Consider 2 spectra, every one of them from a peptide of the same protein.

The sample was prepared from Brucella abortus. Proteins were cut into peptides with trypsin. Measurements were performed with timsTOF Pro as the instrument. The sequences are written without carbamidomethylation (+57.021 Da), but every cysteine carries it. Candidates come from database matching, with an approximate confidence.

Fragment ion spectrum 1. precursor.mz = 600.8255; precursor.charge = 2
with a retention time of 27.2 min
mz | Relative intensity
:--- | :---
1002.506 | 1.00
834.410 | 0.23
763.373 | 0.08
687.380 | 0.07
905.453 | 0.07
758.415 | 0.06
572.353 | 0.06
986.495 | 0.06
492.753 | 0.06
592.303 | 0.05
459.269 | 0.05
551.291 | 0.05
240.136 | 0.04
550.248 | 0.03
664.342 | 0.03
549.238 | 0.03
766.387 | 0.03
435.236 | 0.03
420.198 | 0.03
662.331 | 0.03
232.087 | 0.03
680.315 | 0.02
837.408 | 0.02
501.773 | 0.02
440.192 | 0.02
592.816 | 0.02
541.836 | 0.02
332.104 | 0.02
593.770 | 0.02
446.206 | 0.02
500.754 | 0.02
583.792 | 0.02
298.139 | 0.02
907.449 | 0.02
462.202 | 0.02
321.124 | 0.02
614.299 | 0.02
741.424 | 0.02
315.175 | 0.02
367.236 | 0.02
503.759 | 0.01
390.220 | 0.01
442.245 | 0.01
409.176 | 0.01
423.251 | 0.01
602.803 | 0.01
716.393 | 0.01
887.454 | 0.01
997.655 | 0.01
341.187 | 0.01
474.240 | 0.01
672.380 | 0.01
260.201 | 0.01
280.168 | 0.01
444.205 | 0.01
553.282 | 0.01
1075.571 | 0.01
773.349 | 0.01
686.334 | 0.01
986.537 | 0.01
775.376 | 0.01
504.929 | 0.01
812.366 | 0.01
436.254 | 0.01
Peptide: VVPAATLCVDR
Estimated confidence: 99%
Peaks accounted for: y(9) (1002.506), y(7) (834.410), y(6) (763.373), y(8) (905.453), y(9)-H2O^2 (492.753), p-NH3^2 (592.303), y(10)^2 (551.291), PAA internal (240.136), y(4) (549.238), y(5) (662.331), ATLC internal (446.206), PAATLC internal (614.299), b(4) (367.236), y(8)-H2O (887.454), TLCV internal (474.240)

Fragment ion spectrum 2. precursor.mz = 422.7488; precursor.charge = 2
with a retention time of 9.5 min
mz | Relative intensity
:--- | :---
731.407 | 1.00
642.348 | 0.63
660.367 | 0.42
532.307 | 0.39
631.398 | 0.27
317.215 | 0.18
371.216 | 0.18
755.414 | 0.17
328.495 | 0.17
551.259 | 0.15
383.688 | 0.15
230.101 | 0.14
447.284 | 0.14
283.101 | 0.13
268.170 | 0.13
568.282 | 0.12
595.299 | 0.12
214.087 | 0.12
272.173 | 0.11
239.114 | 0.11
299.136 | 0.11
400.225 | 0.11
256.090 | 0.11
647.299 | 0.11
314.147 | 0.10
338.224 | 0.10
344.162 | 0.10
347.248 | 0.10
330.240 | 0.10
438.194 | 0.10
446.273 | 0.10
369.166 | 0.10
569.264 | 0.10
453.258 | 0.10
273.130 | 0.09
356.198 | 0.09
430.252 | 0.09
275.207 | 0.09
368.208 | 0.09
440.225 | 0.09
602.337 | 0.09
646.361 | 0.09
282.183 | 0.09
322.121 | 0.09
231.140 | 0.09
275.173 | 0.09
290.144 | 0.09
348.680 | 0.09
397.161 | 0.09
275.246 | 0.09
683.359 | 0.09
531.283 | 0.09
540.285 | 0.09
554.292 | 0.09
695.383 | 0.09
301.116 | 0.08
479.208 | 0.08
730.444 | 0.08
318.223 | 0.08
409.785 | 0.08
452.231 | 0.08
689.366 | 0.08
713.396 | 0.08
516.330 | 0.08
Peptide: LAQSQGIK
Estimated confidence: 98%
Peaks accounted for: y(7) (731.407), y(6)-H2O (642.348), y(6) (660.367), y(5) (532.307), y(3) (317.215), b(6)-NH3 (568.282), b(4) (400.225), y(7)-H2O (713.396)

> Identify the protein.
Hypothetical sugar ABC transporter periplasmic sugar-binding protein (BruAb2_0915, Q576Y3).

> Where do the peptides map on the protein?
LAQSQGIK (106-113), VVPAATLCVDR (328-338).

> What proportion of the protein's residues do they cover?
5% of the sequence (19 out of 350 residues).